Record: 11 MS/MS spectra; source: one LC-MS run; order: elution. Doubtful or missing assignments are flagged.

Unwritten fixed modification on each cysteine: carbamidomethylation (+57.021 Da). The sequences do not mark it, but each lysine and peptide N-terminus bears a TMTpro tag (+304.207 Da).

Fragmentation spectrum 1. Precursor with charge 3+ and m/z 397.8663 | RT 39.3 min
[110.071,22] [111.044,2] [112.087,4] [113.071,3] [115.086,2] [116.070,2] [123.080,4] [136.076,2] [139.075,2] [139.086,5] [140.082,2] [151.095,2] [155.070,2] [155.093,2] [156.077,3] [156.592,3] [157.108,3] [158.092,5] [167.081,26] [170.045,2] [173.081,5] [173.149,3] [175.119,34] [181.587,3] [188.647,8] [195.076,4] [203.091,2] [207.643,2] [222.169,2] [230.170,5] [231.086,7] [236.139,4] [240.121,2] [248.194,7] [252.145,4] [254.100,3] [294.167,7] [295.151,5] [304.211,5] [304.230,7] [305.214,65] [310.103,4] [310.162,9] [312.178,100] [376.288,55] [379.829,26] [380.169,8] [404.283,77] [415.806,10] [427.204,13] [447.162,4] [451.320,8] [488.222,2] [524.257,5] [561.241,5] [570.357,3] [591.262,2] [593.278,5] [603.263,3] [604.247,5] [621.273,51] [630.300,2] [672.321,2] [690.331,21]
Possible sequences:
  VPS[Phospho]PDHR, near certain
Elemental formula: C42[13C]7H80N13[15N]2O17P
Ions assigned:
[110.071,22][H immonium] [111.044,2][?] [112.087,4][R-NH3 immonium] [113.071,3][?] [115.086,2][?] [116.070,2][?] [123.080,4][?] [136.076,2][?] [139.075,2][?] [139.086,5][?] [140.082,2][?] [151.095,2][?] [155.070,2][?] [155.093,2][?] [156.077,3][?] [156.592,3][y2 2+] [157.108,3][y1-H2O] [158.092,5][y1-NH3] [167.081,26][?] [170.045,2][?] [173.081,5][?] [173.149,3][?] [175.119,34][y1] [181.587,3][?] [188.647,8][?] [195.076,4][?] [203.091,2][?] [207.643,2][?] [222.169,2][?] [230.170,5][?] [231.086,7][?] [236.139,4][?] [240.121,2][?] [248.194,7][?] [252.145,4][?] [254.100,3][?] [294.167,7][y2-H2O] [295.151,5][y2-NH3] [304.211,5][?] [304.230,7][?] [305.214,65][tag ion] [310.103,4][?] [310.162,9][?] [312.178,100][y2] [376.288,55][a1] [379.829,26][?] [380.169,8][?] [404.283,77][b1] [415.806,10][?] [427.204,13][y3] [447.162,4][?] [451.320,8][?] [488.222,2][?] [524.257,5][y4] [561.241,5][?] [570.357,3][b3-H3PO4] [591.262,2][?] [593.278,5][y5-H3PO4] [603.263,3][?] [604.247,5][?] [621.273,51][?] [630.300,2][?] [672.321,2][?] [690.331,21][y6-H3PO4]

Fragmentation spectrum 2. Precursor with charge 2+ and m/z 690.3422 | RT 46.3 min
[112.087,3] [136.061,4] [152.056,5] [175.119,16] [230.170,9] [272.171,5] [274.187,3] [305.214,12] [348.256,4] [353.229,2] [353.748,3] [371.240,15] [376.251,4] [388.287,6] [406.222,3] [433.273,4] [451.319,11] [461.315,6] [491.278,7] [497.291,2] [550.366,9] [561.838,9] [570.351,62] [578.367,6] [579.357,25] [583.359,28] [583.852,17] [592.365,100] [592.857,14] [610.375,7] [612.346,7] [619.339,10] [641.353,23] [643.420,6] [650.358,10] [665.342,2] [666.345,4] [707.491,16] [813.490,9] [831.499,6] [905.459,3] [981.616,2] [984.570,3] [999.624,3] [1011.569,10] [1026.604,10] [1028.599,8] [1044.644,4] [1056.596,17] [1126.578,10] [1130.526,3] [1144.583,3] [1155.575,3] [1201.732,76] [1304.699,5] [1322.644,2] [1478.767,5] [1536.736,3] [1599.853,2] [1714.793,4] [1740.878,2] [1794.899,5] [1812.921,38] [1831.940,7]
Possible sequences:
  RLS[Phospho]TS[Phospho]PVR, likely
  RLST[Phospho]S[Phospho]PVR, long shot
  RLS[Phospho]T[Phospho]SPVR, long shot
Ions assigned, assuming the first:
[112.087,3][R-NH3 immonium] [136.061,4][?] [152.056,5][?] [175.119,16][y1] [230.170,9][?] [272.171,5][?] [274.187,3][y2] [305.214,12][tag ion] [348.256,4][?] [353.229,2][y3-H2O] [353.748,3][?] [371.240,15][y3] [376.251,4][?] [388.287,6][?] [406.222,3][?] [433.273,4][?] [451.319,11][?] [461.315,6][b1] [491.278,7][?] [497.291,2][?] [550.366,9][?] [561.838,9][?] [570.351,62][?] [578.367,6][?] [579.357,25][?] [583.359,28][?] [583.852,17][?] [592.365,100][?] [592.857,14][?] [610.375,7][?] [612.346,7][?] [619.339,10][?] [641.353,23][precursor-H3PO4 2+] [643.420,6][b3-H3PO4] [650.358,10][?] [665.342,2][?] [666.345,4][?] [707.491,16][?] [813.490,9][?] [831.499,6][?] [905.459,3][?] [981.616,2][?] [984.570,3][?] [999.624,3][?] [1011.569,10][?] [1026.604,10][?] [1028.599,8][?] [1044.644,4][?] [1056.596,17][?] [1126.578,10][?] [1130.526,3][?] [1144.583,3][?] [1155.575,3][?] [1201.732,76][?] [1304.699,5][?] [1322.644,2][?] [1478.767,5][?] [1536.736,3][?] [1599.853,2][?] [1714.793,4][?] [1740.878,2][?] [1794.899,5][?] [1812.921,38][?] [1831.940,7][?]

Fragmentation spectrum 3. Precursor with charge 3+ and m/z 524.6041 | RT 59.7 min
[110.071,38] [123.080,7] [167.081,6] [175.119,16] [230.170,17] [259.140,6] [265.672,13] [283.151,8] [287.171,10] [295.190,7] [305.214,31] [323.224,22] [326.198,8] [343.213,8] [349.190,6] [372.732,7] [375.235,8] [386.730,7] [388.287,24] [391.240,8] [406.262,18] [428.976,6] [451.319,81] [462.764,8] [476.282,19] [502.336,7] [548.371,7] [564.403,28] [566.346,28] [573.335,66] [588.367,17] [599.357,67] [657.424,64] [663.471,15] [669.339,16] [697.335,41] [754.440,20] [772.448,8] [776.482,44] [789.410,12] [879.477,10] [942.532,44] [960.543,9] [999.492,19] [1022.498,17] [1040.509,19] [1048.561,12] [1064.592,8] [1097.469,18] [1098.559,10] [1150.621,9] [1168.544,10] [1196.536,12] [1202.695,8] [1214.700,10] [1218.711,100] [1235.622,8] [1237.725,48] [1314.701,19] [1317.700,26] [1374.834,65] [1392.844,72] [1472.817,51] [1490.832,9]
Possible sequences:
  TLS[Phospho]PSEPTVTR, very likely
Elemental formula: C58[13C]7H112N15[15N]2O25P
Ions assigned:
[110.071,38][?] [123.080,7][?] [167.081,6][?] [175.119,16][y1] [230.170,17][?] [259.140,6][y2-NH3] [265.672,13][?] [283.151,8][?] [287.171,10][y5 2+] [295.190,7][?] [305.214,31][tag ion] [323.224,22][?] [326.198,8][?] [343.213,8][?] [349.190,6][?] [372.732,7][?] [375.235,8][y3] [386.730,7][?] [388.287,24][?] [391.240,8][?] [406.262,18][b1] [428.976,6][?] [451.319,81][?] [462.764,8][?] [476.282,19][y4] [502.336,7][?] [548.371,7][?] [564.403,28][?] [566.346,28][?] [573.335,66][y5] [588.367,17][b3-H3PO4] [599.357,67][?] [657.424,64][?] [663.471,15][?] [669.339,16][?] [697.335,41][?] [754.440,20][?] [772.448,8][b5-H3PO4] [776.482,44][?] [789.410,12][y7] [879.477,10][?] [942.532,44][?] [960.543,9][?] [999.492,19][?] [1022.498,17][?] [1040.509,19][?] [1048.561,12][?] [1064.592,8][?] [1097.469,18][?] [1098.559,10][?] [1150.621,9][?] [1168.544,10][?] [1196.536,12][?] [1202.695,8][?] [1214.700,10][?] [1218.711,100][?] [1235.622,8][?] [1237.725,48][?] [1314.701,19][?] [1317.700,26][?] [1374.834,65][?] [1392.844,72][?] [1472.817,51][?] [1490.832,9][?]

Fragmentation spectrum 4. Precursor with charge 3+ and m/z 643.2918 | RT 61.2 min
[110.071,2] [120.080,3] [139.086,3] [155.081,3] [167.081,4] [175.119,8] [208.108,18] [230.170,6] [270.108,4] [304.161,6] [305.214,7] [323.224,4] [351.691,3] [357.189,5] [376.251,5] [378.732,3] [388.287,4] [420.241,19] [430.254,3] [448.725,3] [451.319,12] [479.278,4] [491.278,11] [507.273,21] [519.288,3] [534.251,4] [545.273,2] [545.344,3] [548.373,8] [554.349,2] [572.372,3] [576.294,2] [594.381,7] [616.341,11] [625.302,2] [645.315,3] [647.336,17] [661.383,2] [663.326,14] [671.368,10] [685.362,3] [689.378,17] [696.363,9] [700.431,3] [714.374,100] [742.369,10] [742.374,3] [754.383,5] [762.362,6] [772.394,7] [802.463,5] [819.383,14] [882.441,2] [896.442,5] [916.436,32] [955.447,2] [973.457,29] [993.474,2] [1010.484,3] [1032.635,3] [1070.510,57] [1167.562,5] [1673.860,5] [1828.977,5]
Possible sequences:
  DSSS[Phospho]PPGPGDLTEER, likely
  DSS[Phospho]SPPGPGDLTEER, long shot
Ions assigned, assuming the first:
[110.071,2][?] [120.080,3][?] [139.086,3][?] [155.081,3][int. PG] [167.081,4][?] [175.119,8][y1] [208.108,18][?] [230.170,6][?] [270.108,4][int. PGD] [304.161,6][y2] [305.214,7][tag ion] [323.224,4][?] [351.691,3][?] [357.189,5][?] [376.251,5][?] [378.732,3][?] [388.287,4][?] [420.241,19][b1] [430.254,3][?] [448.725,3][?] [451.319,12][?] [479.278,4][a2] [491.278,11][?] [507.273,21][b2] [519.288,3][?] [534.251,4][y4] [545.273,2][?] [545.344,3][?] [548.373,8][?] [554.349,2][?] [572.372,3][?] [576.294,2][b3-H2O] [594.381,7][?] [616.341,11][?] [625.302,2][?] [645.315,3][?] [647.336,17][y5] [661.383,2][?] [663.326,14][b4-H3PO4] [671.368,10][?] [685.362,3][?] [689.378,17][?] [696.363,9][?] [700.431,3][?] [714.374,100][?] [742.369,10][?] [742.374,3][?] [754.383,5][?] [762.362,6][y6] [772.394,7][?] [802.463,5][?] [819.383,14][y7] [882.441,2][?] [896.442,5][?] [916.436,32][y8] [955.447,2][y9-H2O] [973.457,29][y9] [993.474,2][?] [1010.484,3][?] [1032.635,3][?] [1070.510,57][y10] [1167.562,5][y11] [1673.860,5][?] [1828.977,5][?]

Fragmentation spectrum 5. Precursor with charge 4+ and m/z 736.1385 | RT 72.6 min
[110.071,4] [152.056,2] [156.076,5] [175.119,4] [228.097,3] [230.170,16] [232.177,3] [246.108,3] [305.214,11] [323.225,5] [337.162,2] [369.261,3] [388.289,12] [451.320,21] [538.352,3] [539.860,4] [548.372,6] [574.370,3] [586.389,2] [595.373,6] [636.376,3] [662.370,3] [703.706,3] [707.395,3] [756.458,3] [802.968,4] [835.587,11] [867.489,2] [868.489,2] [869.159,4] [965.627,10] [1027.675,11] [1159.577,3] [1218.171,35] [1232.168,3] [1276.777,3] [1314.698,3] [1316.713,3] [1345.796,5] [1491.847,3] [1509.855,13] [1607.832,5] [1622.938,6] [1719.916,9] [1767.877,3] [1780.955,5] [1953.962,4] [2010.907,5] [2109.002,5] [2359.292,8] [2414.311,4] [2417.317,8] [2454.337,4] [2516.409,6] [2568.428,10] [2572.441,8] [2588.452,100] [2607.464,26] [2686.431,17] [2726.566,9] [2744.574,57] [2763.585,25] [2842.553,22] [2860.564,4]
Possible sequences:
  KVELS[Phospho]ES[Phospho]EEDKGSK, very likely
Elemental formula: C96[13C]28H211N21[15N]8O46P2
Ions assigned:
[110.071,4][?] [152.056,2][?] [156.076,5][?] [175.119,4][?] [228.097,3][?] [230.170,16][?] [232.177,3][?] [246.108,3][?] [305.214,11][tag ion] [323.225,5][?] [337.162,2][?] [369.261,3][b1 2+] [388.289,12][?] [451.320,21][y1] [538.352,3][y2] [539.860,4][b4 2+] [548.372,6][?] [574.370,3][b5-H3PO4 2+] [586.389,2][?] [595.373,6][y3] [636.376,3][y6 2+] [662.370,3][?] [703.706,3][?] [707.395,3][?] [756.458,3][?] [802.968,4][?] [835.587,11][?] [867.489,2][?] [868.489,2][?] [869.159,4][?] [965.627,10][b3] [1027.675,11][y4] [1159.577,3][?] [1218.171,35][?] [1232.168,3][?] [1276.777,3][b6-H3PO4] [1314.698,3][?] [1316.713,3][?] [1345.796,5][?] [1491.847,3][?] [1509.855,13][?] [1607.832,5][?] [1622.938,6][?] [1719.916,9][?] [1767.877,3][?] [1780.955,5][?] [1953.962,4][?] [2010.907,5][?] [2109.002,5][?] [2359.292,8][?] [2414.311,4][?] [2417.317,8][?] [2454.337,4][?] [2516.409,6][?] [2568.428,10][?] [2572.441,8][?] [2588.452,100][?] [2607.464,26][?] [2686.431,17][?] [2726.566,9][?] [2744.574,57][?] [2763.585,25][?] [2842.553,22][?] [2860.564,4][?]

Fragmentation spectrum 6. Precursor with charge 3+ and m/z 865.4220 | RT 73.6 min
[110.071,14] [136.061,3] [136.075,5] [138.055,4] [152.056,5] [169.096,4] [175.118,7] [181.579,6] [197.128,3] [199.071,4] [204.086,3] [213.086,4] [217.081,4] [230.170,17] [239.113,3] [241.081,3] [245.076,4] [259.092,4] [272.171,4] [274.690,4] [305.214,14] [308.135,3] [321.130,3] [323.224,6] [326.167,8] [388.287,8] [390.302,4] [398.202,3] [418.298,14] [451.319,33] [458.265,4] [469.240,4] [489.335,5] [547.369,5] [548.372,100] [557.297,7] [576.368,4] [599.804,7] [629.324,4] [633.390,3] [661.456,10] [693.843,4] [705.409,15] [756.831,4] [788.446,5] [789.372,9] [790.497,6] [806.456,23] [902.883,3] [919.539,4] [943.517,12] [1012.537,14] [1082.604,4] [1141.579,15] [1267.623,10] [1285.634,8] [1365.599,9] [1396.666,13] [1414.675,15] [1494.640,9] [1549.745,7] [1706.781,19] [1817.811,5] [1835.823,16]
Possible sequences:
  IASETHS[Phospho]EGSEYEELPK, near certain
Elemental formula: C97[13C]14H175N22[15N]4O42P
Ions assigned:
[110.071,14][H immonium] [136.061,3][?] [136.075,5][Y immonium] [138.055,4][?] [152.056,5][?] [169.096,4][?] [175.118,7][?] [181.579,6][?] [197.128,3][?] [199.071,4][int. SE-H2O] [204.086,3][?] [213.086,4][?] [217.081,4][int. SE] [230.170,17][?] [239.113,3][int. TH] [241.081,3][int. EE-H2O] [245.076,4][?] [259.092,4][int. EE] [272.171,4][?] [274.690,4][y2 2+] [305.214,14][tag ion] [308.135,3][?] [321.130,3][?] [323.224,6][?] [326.167,8][?] [388.287,8][?] [390.302,4][a1] [398.202,3][?] [418.298,14][b1] [451.319,33][y1] [458.265,4][?] [469.240,4][?] [489.335,5][b2] [547.369,5][?] [548.372,100][y2] [557.297,7][?] [576.368,4][b3] [599.804,7][b9-H3PO4 2+] [629.324,4][?] [633.390,3][?] [661.456,10][y3] [693.843,4][?] [705.409,15][b4] [756.831,4][b11 2+] [788.446,5][b5-H2O] [789.372,9][b12-H3PO4 2+] [790.497,6][y4] [806.456,23][b5] [902.883,3][b13 2+] [919.539,4][y5] [943.517,12][b6] [1012.537,14][b7-H3PO4] [1082.604,4][y6] [1141.579,15][b8-H3PO4] [1267.623,10][?] [1285.634,8][b10-H3PO4] [1365.599,9][b10-H2O] [1396.666,13][?] [1414.675,15][b11-H3PO4] [1494.640,9][b11-H2O] [1549.745,7][?] [1706.781,19][b13-H3PO4] [1817.811,5][?] [1835.823,16][b14-H3PO4]

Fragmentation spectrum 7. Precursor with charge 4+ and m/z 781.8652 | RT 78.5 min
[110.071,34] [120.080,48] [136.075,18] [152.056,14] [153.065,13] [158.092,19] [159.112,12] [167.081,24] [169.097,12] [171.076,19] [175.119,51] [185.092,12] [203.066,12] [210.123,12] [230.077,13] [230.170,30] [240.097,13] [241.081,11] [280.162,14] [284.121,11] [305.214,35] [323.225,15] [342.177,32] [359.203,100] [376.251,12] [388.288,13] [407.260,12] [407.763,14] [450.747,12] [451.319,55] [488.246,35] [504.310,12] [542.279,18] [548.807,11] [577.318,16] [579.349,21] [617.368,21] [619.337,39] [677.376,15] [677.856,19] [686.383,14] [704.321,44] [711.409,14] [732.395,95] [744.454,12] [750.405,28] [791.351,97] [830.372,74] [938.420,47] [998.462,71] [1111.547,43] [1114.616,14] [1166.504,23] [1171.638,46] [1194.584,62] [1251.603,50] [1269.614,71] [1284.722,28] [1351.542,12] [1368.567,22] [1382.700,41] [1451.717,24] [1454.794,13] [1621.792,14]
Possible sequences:
  RS[Phospho]SDPALTGLSTSVSDNNFSSEEPSR, toss-up
  RSS[Phospho]DPALTGLSTSVSDNNFSSEEPSR, toss-up
Ions assigned, assuming the first:
[110.071,34][?] [120.080,48][F immonium] [136.075,18][?] [152.056,14][?] [153.065,13][?] [158.092,19][y1-NH3] [159.112,12][?] [167.081,24][int. PS-H2O] [169.097,12][int. PA] [171.076,19][?] [175.119,51][y1] [185.092,12][int. PS] [203.066,12][int. SD] [210.123,12][?] [230.077,13][int. DN] [230.170,30][?] [240.097,13][?] [241.081,11][?] [280.162,14][?] [284.121,11][?] [305.214,35][tag ion] [323.225,15][?] [342.177,32][y3-NH3] [359.203,100][y3] [376.251,12][?] [388.288,13][?] [407.260,12][?] [407.763,14][?] [450.747,12][b6-H3PO4 2+] [451.319,55][?] [488.246,35][y4] [504.310,12][?] [542.279,18][?] [548.807,11][?] [577.318,16][?] [579.349,21][?] [617.368,21][b3-H3PO4] [619.337,39][?] [677.376,15][?] [677.856,19][?] [686.383,14][b11-H3PO4 2+] [704.321,44][y6] [711.409,14][?] [732.395,95][b4-H3PO4] [744.454,12][?] [750.405,28][?] [791.351,97][y7] [830.372,74][b4] [938.420,47][y8] [998.462,71][b6] [1111.547,43][b7] [1114.616,14][b8-H3PO4] [1166.504,23][y10] [1171.638,46][b9-H3PO4] [1194.584,62][b8-H2O] [1251.603,50][b9-H2O] [1269.614,71][b9] [1284.722,28][b10-H3PO4] [1351.542,12][y12-NH3] [1368.567,22][y12] [1382.700,41][b10] [1451.717,24][b11-H2O] [1454.794,13][?] [1621.792,14][?]

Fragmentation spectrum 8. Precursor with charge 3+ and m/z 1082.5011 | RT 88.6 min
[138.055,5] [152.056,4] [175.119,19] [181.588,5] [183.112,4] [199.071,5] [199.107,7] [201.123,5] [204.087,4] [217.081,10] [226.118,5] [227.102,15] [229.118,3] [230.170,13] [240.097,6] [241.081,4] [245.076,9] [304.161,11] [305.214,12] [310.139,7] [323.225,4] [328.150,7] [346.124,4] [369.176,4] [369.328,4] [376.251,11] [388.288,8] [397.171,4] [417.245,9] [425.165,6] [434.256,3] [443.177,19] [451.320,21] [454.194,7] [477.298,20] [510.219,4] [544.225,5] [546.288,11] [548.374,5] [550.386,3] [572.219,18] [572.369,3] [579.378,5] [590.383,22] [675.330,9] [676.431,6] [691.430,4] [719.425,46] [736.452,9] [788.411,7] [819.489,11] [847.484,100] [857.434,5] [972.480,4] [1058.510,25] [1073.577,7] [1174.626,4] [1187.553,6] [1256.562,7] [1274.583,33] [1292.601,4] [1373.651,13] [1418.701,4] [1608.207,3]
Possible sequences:
  ATLEQPETDEVEQVSESNS[Phospho]IEELER, very likely
  ATLEQPETDEVEQVSES[Phospho]NSIEELER, long shot
Elemental formula: C125[13C]7H215N32[15N]2O58P
Ions assigned, assuming the first:
[138.055,5][?] [152.056,4][?] [175.119,19][y1] [181.588,5][?] [183.112,4][?] [199.071,5][int. TD-H2O] [199.107,7][int. PE-CO] [201.123,5][int. EV-CO] [204.087,4][?] [217.081,10][int. TD] [226.118,5][int. QP] [227.102,15][int. PE] [229.118,3][int. EV] [230.170,13][?] [240.097,6][?] [241.081,4][?] [245.076,9][int. DE] [304.161,11][y2] [305.214,12][tag ion] [310.139,7][int. PET-H2O] [323.225,4][?] [328.150,7][int. PET] [346.124,4][int. ETD] [369.176,4][?] [369.328,4][?] [376.251,11][b1] [388.288,8][?] [397.171,4][?] [417.245,9][y3] [425.165,6][?] [434.256,3][?] [443.177,19][int. PETD] [451.320,21][?] [454.194,7][?] [477.298,20][b2] [510.219,4][?] [544.225,5][?] [546.288,11][y4] [548.374,5][?] [550.386,3][?] [572.219,18][int. PETDE] [572.369,3][b3-H2O] [579.378,5][?] [590.383,22][b3] [675.330,9][y5] [676.431,6][?] [691.430,4][a4] [719.425,46][b4] [736.452,9][?] [788.411,7][y6] [819.489,11][a5] [847.484,100][b5] [857.434,5][y7-H3PO4] [972.480,4][?] [1058.510,25][y9-H3PO4] [1073.577,7][b7] [1174.626,4][b8] [1187.553,6][y10-H3PO4] [1256.562,7][?] [1274.583,33][y11-H3PO4] [1292.601,4][?] [1373.651,13][y12-H3PO4] [1418.701,4][b10] [1608.207,3][?]

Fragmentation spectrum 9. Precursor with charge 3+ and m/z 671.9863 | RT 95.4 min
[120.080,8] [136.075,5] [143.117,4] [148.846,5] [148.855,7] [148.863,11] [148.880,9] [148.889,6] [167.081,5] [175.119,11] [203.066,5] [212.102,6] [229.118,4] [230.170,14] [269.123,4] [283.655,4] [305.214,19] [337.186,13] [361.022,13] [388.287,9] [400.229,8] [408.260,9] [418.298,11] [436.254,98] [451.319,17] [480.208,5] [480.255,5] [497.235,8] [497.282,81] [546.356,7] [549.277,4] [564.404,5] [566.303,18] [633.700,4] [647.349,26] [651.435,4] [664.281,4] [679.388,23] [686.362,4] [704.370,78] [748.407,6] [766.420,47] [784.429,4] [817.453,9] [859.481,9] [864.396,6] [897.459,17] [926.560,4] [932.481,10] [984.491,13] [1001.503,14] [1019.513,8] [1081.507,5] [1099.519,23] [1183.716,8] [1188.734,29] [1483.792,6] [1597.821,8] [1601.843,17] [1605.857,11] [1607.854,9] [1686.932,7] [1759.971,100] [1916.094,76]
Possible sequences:
  MPNGLDSMSLS[Phospho]PPGAR, near certain
Elemental formula: C75[13C]7H138N21[15N]2O29PS2
Ions assigned:
[120.080,8][?] [136.075,5][?] [143.117,4][?] [148.846,5][?] [148.855,7][?] [148.863,11][?] [148.880,9][?] [148.889,6][?] [167.081,5][?] [175.119,11][y1] [203.066,5][int. DS] [212.102,6][int. PN] [229.118,4][int. LD] [230.170,14][?] [269.123,4][int. PNG] [283.655,4][y6-H3PO4 2+] [305.214,19][tag ion] [337.186,13][?] [361.022,13][?] [388.287,9][?] [400.229,8][y4] [408.260,9][a1] [418.298,11][?] [436.254,98][b1] [451.319,17][?] [480.208,5][?] [480.255,5][y5-NH3] [497.235,8][int. PNGLD] [497.282,81][y5] [546.356,7][?] [549.277,4][?] [564.404,5][?] [566.303,18][y6-H3PO4] [633.700,4][?] [647.349,26][b3] [651.435,4][?] [664.281,4][y6] [679.388,23][y7-H3PO4] [686.362,4][b4-H2O] [704.370,78][b4] [748.407,6][?] [766.420,47][y8-H3PO4] [784.429,4][?] [817.453,9][b5] [859.481,9][?] [864.396,6][y8] [897.459,17][y9-H3PO4] [926.560,4][?] [932.481,10][b6] [984.491,13][y10-H3PO4] [1001.503,14][b7-H2O] [1019.513,8][b7] [1081.507,5][?] [1099.519,23][y11-H3PO4] [1183.716,8][?] [1188.734,29][?] [1483.792,6][?] [1597.821,8][?] [1601.843,17][?] [1605.857,11][?] [1607.854,9][?] [1686.932,7][?] [1759.971,100][?] [1916.094,76][?]

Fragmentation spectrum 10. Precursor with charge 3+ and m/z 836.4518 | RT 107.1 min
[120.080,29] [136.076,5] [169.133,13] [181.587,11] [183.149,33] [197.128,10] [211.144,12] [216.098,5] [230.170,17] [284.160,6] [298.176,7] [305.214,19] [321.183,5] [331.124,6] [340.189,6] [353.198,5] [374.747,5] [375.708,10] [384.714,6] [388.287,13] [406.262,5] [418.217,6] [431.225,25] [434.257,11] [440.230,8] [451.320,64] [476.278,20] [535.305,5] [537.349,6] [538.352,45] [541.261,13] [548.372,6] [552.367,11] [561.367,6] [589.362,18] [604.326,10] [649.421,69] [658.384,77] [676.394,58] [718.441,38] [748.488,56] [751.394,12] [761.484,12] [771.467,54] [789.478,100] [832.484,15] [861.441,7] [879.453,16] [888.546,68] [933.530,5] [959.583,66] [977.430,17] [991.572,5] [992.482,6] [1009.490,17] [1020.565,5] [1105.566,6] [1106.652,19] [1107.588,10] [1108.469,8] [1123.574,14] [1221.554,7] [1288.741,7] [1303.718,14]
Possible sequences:
  GNISLVAFPVSSTNS[Phospho]PTK, near certain
Elemental formula: C96[13C]14H182N23[15N]4O36P
Ions assigned:
[120.080,29][F immonium] [136.076,5][?] [169.133,13][int. PV-CO] [181.587,11][?] [183.149,33][?] [197.128,10][int. PV] [211.144,12][?] [216.098,5][int. TN] [230.170,17][?] [284.160,6][int. PVS] [298.176,7][?] [305.214,19][tag ion] [321.183,5][?] [331.124,6][?] [340.189,6][?] [353.198,5][?] [374.747,5][?] [375.708,10][?] [384.714,6][?] [388.287,13][?] [406.262,5][?] [418.217,6][?] [431.225,25][?] [434.257,11][?] [440.230,8][?] [451.320,64][y1] [476.278,20][b2] [535.305,5][?] [537.349,6][?] [538.352,45][?] [541.261,13][?] [548.372,6][?] [552.367,11][y2] [561.367,6][a3] [589.362,18][b3] [604.326,10][?] [649.421,69][y3] [658.384,77][b4-H2O] [676.394,58][b4] [718.441,38][y4-H3PO4] [748.488,56][?] [751.394,12][?] [761.484,12][a5] [771.467,54][b5-H2O] [789.478,100][b5] [832.484,15][y5-H3PO4] [861.441,7][?] [879.453,16][?] [888.546,68][b6] [933.530,5][y6-H3PO4] [959.583,66][b7] [977.430,17][?] [991.572,5][?] [992.482,6][?] [1009.490,17][?] [1020.565,5][y7-H3PO4] [1105.566,6][?] [1106.652,19][b8] [1107.588,10][y8-H3PO4] [1108.469,8][?] [1123.574,14][?] [1221.554,7][?] [1288.741,7][?] [1303.718,14][y10-H3PO4]

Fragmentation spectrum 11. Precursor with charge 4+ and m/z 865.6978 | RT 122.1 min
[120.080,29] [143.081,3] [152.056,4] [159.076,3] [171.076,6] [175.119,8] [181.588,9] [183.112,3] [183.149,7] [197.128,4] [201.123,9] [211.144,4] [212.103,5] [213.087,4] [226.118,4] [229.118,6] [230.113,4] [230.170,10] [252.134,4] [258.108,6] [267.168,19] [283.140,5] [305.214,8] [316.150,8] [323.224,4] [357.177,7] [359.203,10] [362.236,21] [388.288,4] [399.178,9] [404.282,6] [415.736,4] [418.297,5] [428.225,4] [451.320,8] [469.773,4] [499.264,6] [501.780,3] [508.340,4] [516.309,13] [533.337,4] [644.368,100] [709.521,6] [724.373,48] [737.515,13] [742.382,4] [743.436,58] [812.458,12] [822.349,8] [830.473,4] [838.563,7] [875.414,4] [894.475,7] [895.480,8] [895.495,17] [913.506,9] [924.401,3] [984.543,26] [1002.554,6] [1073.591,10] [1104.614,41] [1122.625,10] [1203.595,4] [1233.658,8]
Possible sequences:
  GPGQVSTAASALSLDLQEVEPLGLPQAS[Phospho]PSR, near certain
Elemental formula: C140[13C]7H245N38[15N]2O53P
Ions assigned:
[120.080,29][?] [143.081,3][int. AA] [152.056,4][?] [159.076,3][int. AS] [171.076,6][?] [175.119,8][y1] [181.588,9][?] [183.112,3][int. LS-H2O] [183.149,7][int. PL-CO] [197.128,4][?] [201.123,9][int. LS] [211.144,4][int. PL] [212.103,5][int. AAS-H2O] [213.087,4][?] [226.118,4][int. PQ] [229.118,6][int. LD] [230.113,4][int. AAS] [230.170,10][?] [252.134,4][?] [258.108,6][int. QE] [267.168,19][?] [283.140,5][int. PGQ] [305.214,8][tag ion] [316.150,8][int. SLD] [323.224,4][?] [357.177,7][int. DLQ] [359.203,10][y3] [362.236,21][b1] [388.288,4][?] [399.178,9][?] [404.282,6][?] [415.736,4][?] [418.297,5][?] [428.225,4][y4-H3PO4] [451.320,8][?] [469.773,4][?] [499.264,6][y5-H3PO4] [501.780,3][?] [508.340,4][?] [516.309,13][b3] [533.337,4][?] [644.368,100][b4] [709.521,6][?] [724.373,48][y7-H3PO4] [737.515,13][?] [742.382,4][?] [743.436,58][b5] [812.458,12][b6-H2O] [822.349,8][y7] [830.473,4][b6] [838.563,7][?] [875.414,4][?] [894.475,7][y9-H3PO4] [895.480,8][?] [895.495,17][?] [913.506,9][b7-H2O] [924.401,3][?] [984.543,26][b8-H2O] [1002.554,6][b8] [1073.591,10][b9] [1104.614,41][y11-H3PO4] [1122.625,10][?] [1203.595,4][?] [1233.658,8][y12-H3PO4]

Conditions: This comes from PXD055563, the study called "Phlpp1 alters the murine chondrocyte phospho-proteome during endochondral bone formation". Species: Mus musculus. Sample details: material: chondrocytes; extract: phosphopeptide enriched (Fe-NTA); fraction: 12. Peptides were generated by digestion with trypsin. The instrument was Orbitrap Fusion Lumos.